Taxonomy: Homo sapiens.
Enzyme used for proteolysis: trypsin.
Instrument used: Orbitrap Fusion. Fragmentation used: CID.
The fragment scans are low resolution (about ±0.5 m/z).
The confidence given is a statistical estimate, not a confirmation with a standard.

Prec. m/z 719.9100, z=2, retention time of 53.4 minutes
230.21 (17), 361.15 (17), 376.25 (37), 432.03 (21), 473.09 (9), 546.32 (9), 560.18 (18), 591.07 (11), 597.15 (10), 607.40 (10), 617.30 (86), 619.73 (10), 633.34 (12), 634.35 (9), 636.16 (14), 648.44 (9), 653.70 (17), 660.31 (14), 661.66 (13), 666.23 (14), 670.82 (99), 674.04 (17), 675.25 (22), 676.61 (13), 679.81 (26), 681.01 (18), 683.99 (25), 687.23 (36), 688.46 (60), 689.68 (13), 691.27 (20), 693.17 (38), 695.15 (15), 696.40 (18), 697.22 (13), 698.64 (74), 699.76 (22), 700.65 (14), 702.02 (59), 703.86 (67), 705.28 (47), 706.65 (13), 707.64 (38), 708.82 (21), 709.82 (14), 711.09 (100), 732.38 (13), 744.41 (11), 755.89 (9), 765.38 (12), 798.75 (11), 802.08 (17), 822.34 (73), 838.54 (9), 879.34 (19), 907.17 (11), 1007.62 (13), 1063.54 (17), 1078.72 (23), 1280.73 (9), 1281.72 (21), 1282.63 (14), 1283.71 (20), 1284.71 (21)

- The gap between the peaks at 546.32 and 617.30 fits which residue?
  Between the peaks lies a gap of 70.98, matching alanine (A), for which the residue mass is 71.04.

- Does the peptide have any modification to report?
  Yes (a TMT 6/10/11-plex tag on the N-terminus, acetylation on K7 and a TMT 6/10/11-plex tag on K8).

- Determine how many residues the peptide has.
  8 residues in total.

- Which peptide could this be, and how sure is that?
  1. (tmt)-MAQFDAK(ac)K(tmt) - 99%

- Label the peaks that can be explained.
  b1 = 361.15 | y1 = 376.25 | b2 = 432.03 | y2 = 546.32 | b3 = 560.18 | y3 = 617.30 | parent-H2O 2+ = 711.09 | y4 = 732.38 | b5 = 822.34 | y5 = 879.34 | y6 = 1007.62 | b7 = 1063.54 | y7 = 1078.72

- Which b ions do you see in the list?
  b1, b2, b3, b5 and b7.

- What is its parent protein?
  Elongation factor 1-gamma (EEF1G, P26641), residues 213 to 220.